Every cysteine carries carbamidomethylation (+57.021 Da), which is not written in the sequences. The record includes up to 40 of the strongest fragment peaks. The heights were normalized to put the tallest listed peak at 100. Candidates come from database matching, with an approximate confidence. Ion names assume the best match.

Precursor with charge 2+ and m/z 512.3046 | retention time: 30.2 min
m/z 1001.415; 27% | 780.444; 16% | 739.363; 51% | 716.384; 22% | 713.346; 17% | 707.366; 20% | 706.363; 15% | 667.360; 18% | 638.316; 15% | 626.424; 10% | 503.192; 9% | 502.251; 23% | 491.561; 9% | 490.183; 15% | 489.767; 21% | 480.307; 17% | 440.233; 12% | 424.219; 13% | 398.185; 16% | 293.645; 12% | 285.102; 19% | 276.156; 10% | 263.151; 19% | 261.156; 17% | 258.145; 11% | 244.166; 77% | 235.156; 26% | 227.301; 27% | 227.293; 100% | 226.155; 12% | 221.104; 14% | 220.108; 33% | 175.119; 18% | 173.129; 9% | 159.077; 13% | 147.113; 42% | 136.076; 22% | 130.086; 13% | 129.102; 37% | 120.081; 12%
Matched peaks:
- 147.113: y1
- 244.166: y2
- 626.424: y6
- 285.102: b2
- 398.185: b3
- 667.360: b6
- 780.444: b7
- 129.102: y1-H2O
- 130.086: y1-NH3
- 226.155: y2-H2O
- 221.104: b2-CH4SO
- 480.307: precursor-CH4SO++
Proposed peptide: M(ox)HLGLVIPK
Conf.: 0.99
Alternatives: nothing close
PTMs: oxidation on M1; Mass error: -0.0 ppm; Share of listed intensity explained: 33%; Backbone bonds with an ion: 5 of 8; Protein match: Aspartyl/asparaginyl beta-hydroxylase (ASPH, Q12797); Species: Homo sapiens

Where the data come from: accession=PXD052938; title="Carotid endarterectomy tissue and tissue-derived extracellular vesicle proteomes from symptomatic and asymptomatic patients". Source organism: Homo sapiens. The digest was prepared with trypsin. The instrument was Orbitrap Exploris 480, and the fragmentation method was HCD.